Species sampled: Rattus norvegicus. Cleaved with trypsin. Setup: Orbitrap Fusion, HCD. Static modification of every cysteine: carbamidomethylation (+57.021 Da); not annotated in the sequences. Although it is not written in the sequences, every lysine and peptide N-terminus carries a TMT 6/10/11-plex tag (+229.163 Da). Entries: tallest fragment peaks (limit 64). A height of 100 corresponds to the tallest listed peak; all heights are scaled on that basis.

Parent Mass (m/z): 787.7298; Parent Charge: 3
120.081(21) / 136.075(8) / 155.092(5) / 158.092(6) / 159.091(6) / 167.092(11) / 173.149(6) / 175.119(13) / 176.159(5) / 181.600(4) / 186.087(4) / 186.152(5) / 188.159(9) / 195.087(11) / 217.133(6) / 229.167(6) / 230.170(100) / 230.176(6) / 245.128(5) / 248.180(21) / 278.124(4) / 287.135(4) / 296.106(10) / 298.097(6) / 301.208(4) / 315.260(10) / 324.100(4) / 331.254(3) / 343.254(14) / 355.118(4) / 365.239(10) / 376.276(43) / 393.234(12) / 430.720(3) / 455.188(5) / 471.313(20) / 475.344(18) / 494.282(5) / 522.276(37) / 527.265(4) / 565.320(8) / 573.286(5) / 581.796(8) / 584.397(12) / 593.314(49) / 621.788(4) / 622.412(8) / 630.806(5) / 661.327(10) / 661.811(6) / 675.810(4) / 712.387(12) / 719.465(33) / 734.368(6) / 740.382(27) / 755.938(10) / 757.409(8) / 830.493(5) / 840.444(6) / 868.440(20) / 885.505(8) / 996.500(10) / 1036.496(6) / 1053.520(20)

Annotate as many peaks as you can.
376.276 y1 +K
475.344 y2 +V
622.412 y3 +F
719.465 y4 +P
393.234 b1 +Y
522.276 b2 +E
593.314 b3 +A
740.382 b4 +F
868.440 b5 +Q
996.500 b6 +Q
1053.520 b7 +G
675.810 b9++ +HC
830.493 y5-H2O
1036.496 b7-NH3
365.239 a1
494.282 a2
565.320 a3
712.387 a4
840.444 a5
158.092 QG-CO internal
167.092 GH-CO internal
186.087 QG internal
195.087 GH internal
217.133 PF-CO internal
245.128 PF internal
296.106 CY-CO internal
298.097 HC internal
324.100 CY internal
355.118 GHC internal
120.081 F immonium
136.075 Y immonium
230.170 cleaved tag

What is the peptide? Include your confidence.
  YEAFQQGHCYEPFVK (very high, 99%)

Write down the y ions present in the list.
y1, y2, y3 and y4.

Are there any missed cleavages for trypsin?
Zero.

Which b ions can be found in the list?
b1, b2, b3, b4, b5, b6, b7 and b9.